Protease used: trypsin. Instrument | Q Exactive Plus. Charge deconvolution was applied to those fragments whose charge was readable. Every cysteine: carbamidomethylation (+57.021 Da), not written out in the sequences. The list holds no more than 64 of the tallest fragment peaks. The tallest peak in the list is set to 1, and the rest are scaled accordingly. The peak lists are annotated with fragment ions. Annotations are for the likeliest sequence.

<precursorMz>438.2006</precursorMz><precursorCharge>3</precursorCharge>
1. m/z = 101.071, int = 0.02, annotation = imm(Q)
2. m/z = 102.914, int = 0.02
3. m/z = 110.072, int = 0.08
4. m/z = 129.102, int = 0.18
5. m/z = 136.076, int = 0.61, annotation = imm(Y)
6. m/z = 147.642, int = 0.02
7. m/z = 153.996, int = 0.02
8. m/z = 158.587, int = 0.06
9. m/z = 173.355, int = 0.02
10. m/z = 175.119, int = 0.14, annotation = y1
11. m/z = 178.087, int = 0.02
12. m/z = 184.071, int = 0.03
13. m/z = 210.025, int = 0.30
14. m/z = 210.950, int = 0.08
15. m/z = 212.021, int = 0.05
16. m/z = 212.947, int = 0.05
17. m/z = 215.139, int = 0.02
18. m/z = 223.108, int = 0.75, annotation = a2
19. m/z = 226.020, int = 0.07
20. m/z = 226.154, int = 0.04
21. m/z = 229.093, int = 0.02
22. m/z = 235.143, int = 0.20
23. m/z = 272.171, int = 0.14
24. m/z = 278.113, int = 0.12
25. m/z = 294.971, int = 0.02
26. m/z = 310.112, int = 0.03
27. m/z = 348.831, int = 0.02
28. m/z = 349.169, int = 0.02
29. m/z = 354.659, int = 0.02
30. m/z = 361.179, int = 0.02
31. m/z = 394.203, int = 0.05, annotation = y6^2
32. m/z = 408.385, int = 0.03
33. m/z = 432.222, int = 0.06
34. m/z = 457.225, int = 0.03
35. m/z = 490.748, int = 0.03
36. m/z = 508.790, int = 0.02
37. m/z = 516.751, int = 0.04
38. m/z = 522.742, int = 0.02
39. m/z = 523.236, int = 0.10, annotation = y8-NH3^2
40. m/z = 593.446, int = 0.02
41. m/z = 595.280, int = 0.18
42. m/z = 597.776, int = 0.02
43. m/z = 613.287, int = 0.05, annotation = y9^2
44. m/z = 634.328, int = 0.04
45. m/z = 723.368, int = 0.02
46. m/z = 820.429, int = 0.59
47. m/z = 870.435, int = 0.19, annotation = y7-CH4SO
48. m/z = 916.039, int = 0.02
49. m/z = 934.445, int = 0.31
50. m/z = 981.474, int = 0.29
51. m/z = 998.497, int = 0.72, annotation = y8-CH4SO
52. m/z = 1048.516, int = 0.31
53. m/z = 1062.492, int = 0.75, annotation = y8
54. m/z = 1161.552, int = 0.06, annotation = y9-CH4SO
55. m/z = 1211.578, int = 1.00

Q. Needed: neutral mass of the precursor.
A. Using (m/z − 1.00728) × 3, the mass is 1311.580 Da.

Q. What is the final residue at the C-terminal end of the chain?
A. R, that is, arginine.

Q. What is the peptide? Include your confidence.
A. {"SYQM[+15.9949]NPMNRR": 0.95}

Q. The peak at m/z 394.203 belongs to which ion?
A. It is y6^2 at m/z 394.203: the last 6 residues (NPMNRR), charge 2+.

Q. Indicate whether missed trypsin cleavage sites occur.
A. Yes; the enzyme missed 1, after R9.

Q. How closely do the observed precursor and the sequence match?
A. The calculated m/z is 438.2010, so the error is -1.0 ppm.